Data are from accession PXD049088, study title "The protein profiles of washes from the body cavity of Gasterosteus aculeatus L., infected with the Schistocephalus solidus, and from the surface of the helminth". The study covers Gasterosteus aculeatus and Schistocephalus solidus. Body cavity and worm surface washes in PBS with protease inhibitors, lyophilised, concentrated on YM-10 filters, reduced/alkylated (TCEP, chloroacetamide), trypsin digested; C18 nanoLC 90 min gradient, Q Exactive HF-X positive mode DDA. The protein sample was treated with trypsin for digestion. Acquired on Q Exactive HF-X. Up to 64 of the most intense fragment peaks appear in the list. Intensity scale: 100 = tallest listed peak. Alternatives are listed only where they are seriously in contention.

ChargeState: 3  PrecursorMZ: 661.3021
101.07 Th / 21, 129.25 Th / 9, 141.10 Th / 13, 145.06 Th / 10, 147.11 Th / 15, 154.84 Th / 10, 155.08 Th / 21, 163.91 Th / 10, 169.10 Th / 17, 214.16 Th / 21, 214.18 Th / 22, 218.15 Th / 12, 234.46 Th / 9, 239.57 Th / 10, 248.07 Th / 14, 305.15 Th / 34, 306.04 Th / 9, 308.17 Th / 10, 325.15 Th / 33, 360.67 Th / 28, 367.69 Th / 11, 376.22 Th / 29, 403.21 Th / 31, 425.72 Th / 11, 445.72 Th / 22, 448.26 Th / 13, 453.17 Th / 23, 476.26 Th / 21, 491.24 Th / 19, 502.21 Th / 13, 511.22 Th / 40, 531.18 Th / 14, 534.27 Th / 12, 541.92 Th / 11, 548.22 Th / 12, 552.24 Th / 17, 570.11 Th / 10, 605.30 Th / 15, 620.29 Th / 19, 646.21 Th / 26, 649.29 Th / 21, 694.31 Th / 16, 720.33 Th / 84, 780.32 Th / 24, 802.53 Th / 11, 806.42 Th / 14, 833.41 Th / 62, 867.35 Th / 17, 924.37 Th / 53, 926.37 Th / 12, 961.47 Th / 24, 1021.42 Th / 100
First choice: APVAHEDIQPGSC[+57.0215]EDASAK
Certainty: confident, 99%
Other candidates: none in contention
Molecular formula: C81H128N24O32S | Monoisotopic mass: 1980.8847 Da | Explained intensity: 70% | Bonds covered: 14 of 18 | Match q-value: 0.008 | Observed mass: 1980.884 Da | Peptide ends: one end was not made by the enzyme | Order taken from the database: A1-P2, V3-H5, A16-S17
Marked peaks:
101.07 Th / 21 imm. Q, 129.25 Th / 9 n/a, 141.10 Th / 13 a2, 145.06 Th / 10 int(GS), 147.11 Th / 15 y1, 154.84 Th / 10 n/a, 155.08 Th / 21 int(PG), 163.91 Th / 10 n/a, 169.10 Th / 17 b2, 214.16 Th / 21 n/a, 214.18 Th / 22 n/a, 218.15 Th / 12 y2, 234.46 Th / 9 n/a, 239.57 Th / 10 n/a, 248.07 Th / 14 int(SC[+57.0215]), 305.15 Th / 34 n/a, 306.04 Th / 9 n/a, 308.17 Th / 10 int(VAH), 325.15 Th / 33 n/a, 360.67 Th / 28 b7^2, 367.69 Th / 11 n/a, 376.22 Th / 29 y4, 403.21 Th / 31 n/a, 425.72 Th / 11 n/a, 445.72 Th / 22 n/a, 448.26 Th / 13 a5, 453.17 Th / 23 int(AHED), 476.26 Th / 21 b5, 491.24 Th / 19 y5, 502.21 Th / 13 y10-18^2, 511.22 Th / 40 y10^2, 531.18 Th / 14 int(PGSC[+57.0215]E), 534.27 Th / 12 int(PVAHE), 541.92 Th / 11 n/a, 548.22 Th / 12 n/a, 552.24 Th / 17 n/a, 570.11 Th / 10 n/a, 605.30 Th / 15 b6, 620.29 Th / 19 y6, 646.21 Th / 26 int(PGSC[+57.0215]ED), 649.29 Th / 21 int(PVAHED), 694.31 Th / 16 n/a, 720.33 Th / 84 b7, 780.32 Th / 24 y7, 802.53 Th / 11 n/a, 806.42 Th / 14 n/a, 833.41 Th / 62 b8, 867.35 Th / 17 y8, 924.37 Th / 53 y9, 926.37 Th / 12 n/a, 961.47 Th / 24 b9, 1021.42 Th / 100 y10